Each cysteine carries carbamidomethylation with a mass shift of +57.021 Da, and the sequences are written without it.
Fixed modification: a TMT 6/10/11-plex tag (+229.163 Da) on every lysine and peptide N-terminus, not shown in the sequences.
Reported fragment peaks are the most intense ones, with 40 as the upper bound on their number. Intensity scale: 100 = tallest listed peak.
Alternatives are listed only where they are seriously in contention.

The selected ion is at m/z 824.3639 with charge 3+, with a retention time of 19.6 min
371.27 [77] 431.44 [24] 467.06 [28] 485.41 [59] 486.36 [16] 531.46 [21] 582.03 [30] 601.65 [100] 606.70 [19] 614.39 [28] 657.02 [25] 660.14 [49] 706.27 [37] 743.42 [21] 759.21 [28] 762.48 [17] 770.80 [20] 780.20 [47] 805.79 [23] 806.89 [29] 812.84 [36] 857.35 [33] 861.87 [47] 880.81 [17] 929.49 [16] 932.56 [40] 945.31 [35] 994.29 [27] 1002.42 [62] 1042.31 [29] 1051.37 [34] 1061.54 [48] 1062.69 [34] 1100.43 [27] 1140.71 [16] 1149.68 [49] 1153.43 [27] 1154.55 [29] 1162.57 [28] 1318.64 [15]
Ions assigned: 371.27 y3, 431.44 b6^2+, 485.41 y4, 486.36 y4 iso1, 531.46 b8^2+, 614.39 y5, 657.02 y12-98^2+, 660.14 b11^2+, 706.27 y12^2+, 743.42 y6, 759.21 b13-98^2+, 770.80 y13^2+, 805.79 y14^2+, 857.35 y7, 880.81 b15-98^2+, 929.49 b15^2+, 932.56 b7, 945.31 b16-98^2+, 994.29 b16^2+, 1051.37 b17^2+, 1061.54 b8, 1062.69 b8 iso1, 1100.43 b19-98^2+, 1153.43 y9, 1154.55 y10-98, 1162.57 b9, 1318.64 b11
Sequence: EQSSEAAETGVS(ph)ENEENPVR
Confidence in the match: firm, 99%
Modifications: phosphorylation on S12
Formula: C93[13C]4H157N27[15N]O45P
Intensity explained: 62%
Bond coverage: 10 of 19
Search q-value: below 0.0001
Source protein: Sister chromatid cohesion protein PDS5 homolog A (PDS5A, Q29RF7)
Species: Homo sapiens
Order not fixed by the main ion series: E1-A6, G10-V11, S12-E13, P18-R20

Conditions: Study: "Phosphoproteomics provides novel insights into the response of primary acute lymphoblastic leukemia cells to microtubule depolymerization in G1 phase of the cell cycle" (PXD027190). Sample origin: Homo sapiens. Sample conditions: strain: ALL-5 primary acute lymphoblastic leukemia cells; material: cells (G1 phase, elutriated); health: acute lymphoblastic leukemia; medium: Iscove's Modified Dulbecco's Medium with supplements; extract: phosphopeptide enriched (TiO2 and Fe-NTA). The enzyme used for digestion was trypsin. The data come from Orbitrap Fusion Lumos. Fragment tolerance: 0.5 m/z.